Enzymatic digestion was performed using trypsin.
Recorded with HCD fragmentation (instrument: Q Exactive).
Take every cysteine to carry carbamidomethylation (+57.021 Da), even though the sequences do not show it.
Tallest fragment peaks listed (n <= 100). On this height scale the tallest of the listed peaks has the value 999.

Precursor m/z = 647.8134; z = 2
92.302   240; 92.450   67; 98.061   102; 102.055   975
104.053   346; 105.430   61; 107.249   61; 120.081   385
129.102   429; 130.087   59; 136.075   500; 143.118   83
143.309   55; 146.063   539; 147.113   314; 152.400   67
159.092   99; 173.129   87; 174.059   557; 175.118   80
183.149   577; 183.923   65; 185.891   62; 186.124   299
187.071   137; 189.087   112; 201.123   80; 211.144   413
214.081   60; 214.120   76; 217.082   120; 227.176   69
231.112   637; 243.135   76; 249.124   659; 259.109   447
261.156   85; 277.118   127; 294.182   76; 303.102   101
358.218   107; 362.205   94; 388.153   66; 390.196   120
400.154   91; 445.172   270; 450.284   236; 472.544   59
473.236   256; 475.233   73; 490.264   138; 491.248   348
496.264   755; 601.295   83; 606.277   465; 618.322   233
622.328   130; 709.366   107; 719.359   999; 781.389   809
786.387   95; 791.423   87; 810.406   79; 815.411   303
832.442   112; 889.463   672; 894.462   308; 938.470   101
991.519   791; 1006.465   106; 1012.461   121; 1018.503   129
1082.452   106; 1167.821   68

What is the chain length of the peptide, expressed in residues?
Residues: 12.

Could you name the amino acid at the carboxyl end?
K (lysine).

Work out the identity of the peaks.
147.113 y(1) +K | 390.196 y(4) +GAD | 491.248 y(5) +T | 606.277 y(6) +D | 719.359 y(7) +L | 832.442 y(8) +I | 889.463 y(9) +G | 1018.503 y(10) +E | 277.118 b(2) +EF | 129.102 y(1)-18 | 130.087 y(1)-17 | 473.236 y(5)-18 | 815.411 y(8)-17 | 259.109 b(2)-18 | 388.153 b(3)-18 | 445.172 b(4)-18 | 102.055 a(1) | 249.124 a(2) | 120.081 imm F

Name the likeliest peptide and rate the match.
{"EFEGILDTGADK": "99%"}
Further peaks fit a co-eluting peptide: TDLEKDIISDTSGDFRK, charge 3, m/z 647.33; its peaks: 217.082 b(2) | 450.284 y(3) | 622.328 y(5) | 709.366 y(6) | 810.406 y(7)